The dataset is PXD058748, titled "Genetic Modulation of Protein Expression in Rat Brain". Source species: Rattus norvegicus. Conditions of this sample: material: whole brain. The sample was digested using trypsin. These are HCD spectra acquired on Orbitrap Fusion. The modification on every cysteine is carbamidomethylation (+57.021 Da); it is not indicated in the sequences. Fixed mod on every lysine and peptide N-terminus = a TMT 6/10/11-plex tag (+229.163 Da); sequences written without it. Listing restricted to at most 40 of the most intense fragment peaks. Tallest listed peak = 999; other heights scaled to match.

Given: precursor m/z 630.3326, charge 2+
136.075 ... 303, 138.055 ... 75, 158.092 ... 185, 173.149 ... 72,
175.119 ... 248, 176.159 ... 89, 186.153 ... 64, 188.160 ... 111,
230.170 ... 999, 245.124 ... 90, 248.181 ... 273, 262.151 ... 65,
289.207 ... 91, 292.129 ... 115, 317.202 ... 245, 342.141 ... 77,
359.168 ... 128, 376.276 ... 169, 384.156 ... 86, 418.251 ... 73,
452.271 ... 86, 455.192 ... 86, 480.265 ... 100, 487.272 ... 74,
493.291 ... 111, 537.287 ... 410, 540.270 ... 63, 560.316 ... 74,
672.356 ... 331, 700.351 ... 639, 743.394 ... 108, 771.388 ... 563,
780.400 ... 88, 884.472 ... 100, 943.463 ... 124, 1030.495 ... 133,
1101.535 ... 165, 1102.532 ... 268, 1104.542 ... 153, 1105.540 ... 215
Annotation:
imm(Y) 136.075
y1-NH3 158.092
y1 175.119
intact tag 230.170
y2-NH3 245.124
y2 262.151
a1 289.207
int GYA 292.129
b1 317.202
y3-NH3 359.168
int YGY 384.156
a2 452.271
int YGYA 455.192
b2 480.265
b3 537.287
y5 560.316
a4 672.356
b4 700.351
a5 743.394
b5 771.388
y7 780.400
b6 884.472
y8 943.463
Proposed peptide: SYGYAINSR, secure
Chemical formula: C53[13C]4H87N14[15N]O17
Theoretical neutral mass: 1258.6509 Da
Mass error: -0.2 ppm
Share of listed intensity explained: 71%
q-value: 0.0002
Order not fixed by the main ion series: none